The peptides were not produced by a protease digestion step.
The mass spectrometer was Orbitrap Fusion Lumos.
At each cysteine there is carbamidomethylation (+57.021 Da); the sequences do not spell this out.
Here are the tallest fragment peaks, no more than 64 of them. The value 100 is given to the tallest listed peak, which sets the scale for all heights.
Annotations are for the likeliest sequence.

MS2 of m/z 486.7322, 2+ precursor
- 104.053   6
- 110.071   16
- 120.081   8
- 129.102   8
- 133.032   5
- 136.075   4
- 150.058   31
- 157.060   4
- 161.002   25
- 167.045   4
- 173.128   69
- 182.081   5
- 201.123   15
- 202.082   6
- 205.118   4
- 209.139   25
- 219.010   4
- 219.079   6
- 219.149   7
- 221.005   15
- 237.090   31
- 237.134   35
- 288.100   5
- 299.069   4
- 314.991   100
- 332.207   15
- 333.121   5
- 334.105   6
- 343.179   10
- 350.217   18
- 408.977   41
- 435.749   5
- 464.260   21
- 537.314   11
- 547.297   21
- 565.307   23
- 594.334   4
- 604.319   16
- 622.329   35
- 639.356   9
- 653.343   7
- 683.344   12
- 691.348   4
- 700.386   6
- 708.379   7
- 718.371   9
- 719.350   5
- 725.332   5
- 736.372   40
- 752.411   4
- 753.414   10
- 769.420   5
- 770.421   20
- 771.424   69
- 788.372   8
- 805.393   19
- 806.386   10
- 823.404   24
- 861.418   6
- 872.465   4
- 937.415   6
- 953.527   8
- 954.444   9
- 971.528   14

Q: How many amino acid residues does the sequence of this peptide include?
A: 9 residues long.

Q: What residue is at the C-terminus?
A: It is methionine (M).

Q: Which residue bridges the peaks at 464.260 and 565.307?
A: Here the gap is 101.047, a match for threonine (T) with its residue mass of 101.048.

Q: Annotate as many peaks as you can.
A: y1 +M at 150.058, y2 +S at 237.090, b2 +HV at 237.134, b3 +I at 350.217, b4 +N at 464.260, b5 +T at 565.307, b6 +G at 622.329, b7 +N at 736.372, b8 +S at 823.404, y2-H2O at 219.079, y3-H2O at 333.121, y3-NH3 at 334.105, b3-H2O at 332.207, b5-H2O at 547.297, b6-H2O at 604.319, b7-NH3 at 719.350, b8-H2O at 805.393, a2 at 209.139, a5 at 537.314, a6 at 594.334, a7 at 708.379, internal NS at 202.082, imm M at 104.053, imm H at 110.071

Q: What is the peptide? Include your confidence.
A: HVINTGNSM
How sure: very high

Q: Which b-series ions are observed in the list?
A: b2, b3, b4, b5, b6, b7 and b8.